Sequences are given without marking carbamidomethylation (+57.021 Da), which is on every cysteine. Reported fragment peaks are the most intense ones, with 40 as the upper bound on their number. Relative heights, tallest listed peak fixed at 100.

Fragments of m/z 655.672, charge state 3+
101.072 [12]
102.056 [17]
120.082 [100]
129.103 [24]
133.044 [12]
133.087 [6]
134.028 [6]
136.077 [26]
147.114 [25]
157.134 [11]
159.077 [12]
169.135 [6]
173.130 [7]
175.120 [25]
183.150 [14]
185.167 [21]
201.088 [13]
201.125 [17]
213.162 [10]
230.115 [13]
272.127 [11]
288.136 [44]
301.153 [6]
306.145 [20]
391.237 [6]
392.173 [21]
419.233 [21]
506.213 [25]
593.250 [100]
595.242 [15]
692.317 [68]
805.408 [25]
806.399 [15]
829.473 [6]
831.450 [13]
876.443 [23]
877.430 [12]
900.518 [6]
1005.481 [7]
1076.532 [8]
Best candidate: GTFLVTQAAAQ[+0.9840]ALVSNGCR (almost certain)
Chemical formula: C83H137N25O28S; Calculated monoisotopic mass: 1963.9786 Da; Bond coverage: 12 of 18; Protein: (3R)-3-hydroxyacyl-CoA dehydrogenase (HSD17B8, Q92506); Position in protein: 130-148; Species: Homo sapiens
What each peak is:
101.072 [12] [immonium Q]
102.056 [17] [unassigned]
120.082 [100] [immonium F]
129.103 [24] [unassigned]
133.044 [12] [immonium C(cam)]
133.087 [6] [unassigned]
134.028 [6] [unassigned]
136.077 [26] [unassigned]
147.114 [25] [unassigned]
157.134 [11] [unassigned]
159.077 [12] [b2]
169.135 [6] [unassigned]
173.130 [7] [int(VT-CO)]
175.120 [25] [y1]
183.150 [14] [unassigned]
185.167 [21] [int(LV-CO)]
201.088 [13] [int(AQ[+0.9840])]
201.125 [17] [int(VT)]
213.162 [10] [int(LV)]
230.115 [13] [int(TQ)]
272.127 [11] [int(AAQ[+0.9840])]
288.136 [44] [b3-H2O]
301.153 [6] [int(TQA)]
306.145 [20] [b3]
391.237 [6] [a4]
392.173 [21] [y3]
419.233 [21] [b4]
506.213 [25] [y4]
593.250 [100] [y5]
595.242 [15] [unassigned]
692.317 [68] [y6]
805.408 [25] [y7]
806.399 [15] [unassigned]
829.473 [6] [unassigned]
831.450 [13] [unassigned]
876.443 [23] [y8]
877.430 [12] [unassigned]
900.518 [6] [unassigned]
1005.481 [7] [y9]
1076.532 [8] [y10]

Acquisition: The biological material was derived from Homo sapiens. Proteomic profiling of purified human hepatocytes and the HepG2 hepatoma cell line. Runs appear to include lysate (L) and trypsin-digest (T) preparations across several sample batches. Sample details: method: Q Exactive, LC-MS/MS. Digestion of the proteins employed trypsin. Fragmentation used: HCD.